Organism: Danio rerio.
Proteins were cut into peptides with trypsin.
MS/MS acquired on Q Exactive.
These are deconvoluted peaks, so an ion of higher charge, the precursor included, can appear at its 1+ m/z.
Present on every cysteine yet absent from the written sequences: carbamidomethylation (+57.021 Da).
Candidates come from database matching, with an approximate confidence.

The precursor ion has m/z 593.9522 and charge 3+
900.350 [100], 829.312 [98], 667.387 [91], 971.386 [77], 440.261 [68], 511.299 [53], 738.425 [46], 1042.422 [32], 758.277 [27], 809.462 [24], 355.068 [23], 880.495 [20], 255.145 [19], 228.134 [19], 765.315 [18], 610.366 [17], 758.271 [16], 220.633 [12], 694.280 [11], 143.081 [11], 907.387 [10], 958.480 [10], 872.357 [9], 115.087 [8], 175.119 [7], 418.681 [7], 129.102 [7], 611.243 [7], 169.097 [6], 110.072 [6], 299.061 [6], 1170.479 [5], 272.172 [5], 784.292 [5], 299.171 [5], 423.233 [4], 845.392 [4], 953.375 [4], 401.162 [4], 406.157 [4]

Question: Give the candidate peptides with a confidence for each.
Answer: AAHDTDM[Oxidation]AAAAAGVAPAPR
Certainty: 99%

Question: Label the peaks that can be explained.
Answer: 175.119 = y1 +R; 272.172 = y2 +P; 440.261 = y4 +PA; 220.633 = y4²⁺; 511.299 = y5 +A; 610.366 = y6 +V; 667.387 = y7 +G; 738.425 = y8 +A; 809.462 = y9 +A; 880.495 = y10 +A; 143.081 = b2 +AA; 611.243 = b6; 758.277 = b7 +M[Oxidation]; 829.312 = b8 +A; 900.350 = b9 +A; 971.386 = b10 +A; 1042.422 = b11 +A; 1170.479 = b13 +AG; 255.145 = y2-NH3; 423.233 = y4-NH3; 694.280 = b7-CH4SO; 765.315 = b8-CH4SO; 406.157 = b8-H2O²⁺; 907.387 = b10-CH4SO; 953.375 = b10-H2O; 115.087 = a2; 872.357 = a9; 169.097 = int AP; 228.134 = int AGV; 299.171 = int AAGV; 110.072 = immonium H

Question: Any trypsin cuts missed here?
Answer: Zero missed sites.

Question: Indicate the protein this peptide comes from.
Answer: Guanine nucleotide-binding protein G(I)/G(S)/G(T) subunit beta-3b isoform X1 (gnb3b, A0AC58HXX6), residues 24 to 42.

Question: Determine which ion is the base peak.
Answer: The ion observed at m/z 900.350 is b9. It represents the first 9 residues (AAHDTDMAA), charge 1+.

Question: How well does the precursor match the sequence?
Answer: The calculated m/z equals 593.9529; accordingly, the error equals -1.2 ppm.